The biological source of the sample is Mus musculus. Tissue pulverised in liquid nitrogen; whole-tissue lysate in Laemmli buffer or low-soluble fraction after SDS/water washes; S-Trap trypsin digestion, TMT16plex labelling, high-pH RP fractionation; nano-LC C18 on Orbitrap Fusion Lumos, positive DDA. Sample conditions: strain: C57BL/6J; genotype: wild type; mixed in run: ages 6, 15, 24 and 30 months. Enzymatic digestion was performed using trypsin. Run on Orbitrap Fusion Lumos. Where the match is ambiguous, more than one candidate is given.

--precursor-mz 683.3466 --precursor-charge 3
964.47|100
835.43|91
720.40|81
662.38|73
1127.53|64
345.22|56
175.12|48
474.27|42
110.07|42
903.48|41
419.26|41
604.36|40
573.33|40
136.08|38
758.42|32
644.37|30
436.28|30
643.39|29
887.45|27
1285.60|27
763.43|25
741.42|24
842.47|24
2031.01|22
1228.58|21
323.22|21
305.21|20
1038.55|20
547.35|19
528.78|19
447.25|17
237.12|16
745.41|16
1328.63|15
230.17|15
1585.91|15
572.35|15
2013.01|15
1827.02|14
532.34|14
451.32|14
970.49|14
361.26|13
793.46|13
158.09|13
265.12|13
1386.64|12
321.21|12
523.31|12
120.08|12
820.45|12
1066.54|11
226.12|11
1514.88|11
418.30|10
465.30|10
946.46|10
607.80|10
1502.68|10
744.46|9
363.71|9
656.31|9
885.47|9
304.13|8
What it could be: {"NK[TMTpro]DTGTYEDFVEGLR": "99%"}
Modifications: a TMTpro tag on K2; Molecular formula: C83[13C]7H139N21[15N]2O31; Calculated monoisotopic mass: 2047.0183 Da; Error: -0.2 ppm; Backbone bonds with an ion: 12 of 14; From protein: Myosin light chain 3 (Myl3, P09542); Measured neutral mass: 2047.018 Da; Order taken from the database: N1-K2, G13-L14
Fragment matches:
y(1) 175.12
y(3) 345.22
y(4) 474.27
y(5) 573.33
y(6) 720.40
y(7) 835.43
y(8) 964.47
y(9) 1127.53
y(10) 1228.58
y(11) 1285.60
y(12) 1386.64
b(2) 547.35
b(3) 662.38
b(4) 763.43
b(5) 820.45
b(9) 1328.63
y(1)-NH3 158.09
y(8)-H2O 946.46
b(3)-H2O 644.37
b(4)-H2O 745.41
b(6)-H2O 903.48
b(7)-H2O 1066.54
internal TY-CO 237.12
internal TY 265.12
imm F 120.08
imm Y 136.08
whole tag 305.21